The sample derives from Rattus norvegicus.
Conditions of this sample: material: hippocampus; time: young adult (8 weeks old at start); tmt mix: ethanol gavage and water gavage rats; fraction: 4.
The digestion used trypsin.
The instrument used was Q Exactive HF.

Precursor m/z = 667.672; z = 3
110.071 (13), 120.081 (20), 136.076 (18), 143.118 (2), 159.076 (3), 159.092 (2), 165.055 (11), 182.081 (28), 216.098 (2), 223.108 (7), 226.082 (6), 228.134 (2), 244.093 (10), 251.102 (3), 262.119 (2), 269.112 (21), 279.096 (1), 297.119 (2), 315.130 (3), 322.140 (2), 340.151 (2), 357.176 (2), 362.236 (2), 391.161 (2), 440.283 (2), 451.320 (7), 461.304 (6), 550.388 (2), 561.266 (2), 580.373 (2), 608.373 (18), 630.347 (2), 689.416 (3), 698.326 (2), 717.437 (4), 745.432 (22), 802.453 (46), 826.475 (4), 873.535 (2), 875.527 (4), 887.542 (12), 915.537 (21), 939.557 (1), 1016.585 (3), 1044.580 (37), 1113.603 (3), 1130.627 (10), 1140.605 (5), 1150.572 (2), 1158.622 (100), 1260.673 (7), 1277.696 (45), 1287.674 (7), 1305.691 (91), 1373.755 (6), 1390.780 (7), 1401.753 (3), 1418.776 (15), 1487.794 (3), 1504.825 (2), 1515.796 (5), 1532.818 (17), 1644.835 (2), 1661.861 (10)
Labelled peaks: 182.081 [y1] | 269.112 [y2] | 340.151 [y3] | 362.236 [b1] | 461.304 [b2] | 608.373 [b3] | 745.432 [b4] | 802.453 [b5] | 915.537 [b6] | 1044.580 [b7] | 1158.622 [b8] | 1305.691 [b9] | 1418.776 [b10] | 1532.818 [b11] | 1661.861 [b12] | 251.102 [y2-H2O] | 322.140 [y3-H2O] | 1140.605 [b8-H2O] | 1287.674 [b9-H2O] | 1401.753 [b10-NH3] | 1515.796 [b11-NH3] | 1644.835 [b12-NH3] | 580.373 [a3] | 717.437 [a4] | 887.542 [a6] | 1016.585 [a7] | 1130.627 [a8] | 1277.696 [a9] | 1390.780 [a10] | 1504.825 [a11] | 159.076 [AS internal] | 216.098 [EN-CO internal] | 226.082 [EN-H2O internal] | 228.134 [IN internal] | 244.093 [EN internal] | 262.119 [NF internal] | 297.119 [NEA-H2O internal] | 315.130 [NEA internal] | 357.176 [IEN internal] | 391.161 [ENF internal] | 110.071 [imm(H)] | 120.081 [imm(F)] | 136.076 [imm(Y)]
Sequences that fit:
#1 (+304.21)-GVFHGIENFINEASY (very strong)
PTMs: a TMTpro tag on the N-terminus; Elemental formula: C86[13C]7H134N20[15N]2O27; Calculated mass: 1999.9964 Da; Backbone bonds with an ion: 14 of 14; Taxon: Rattus norvegicus; Neutral mass: 1999.994 Da; Specificity: one end was not made by the enzyme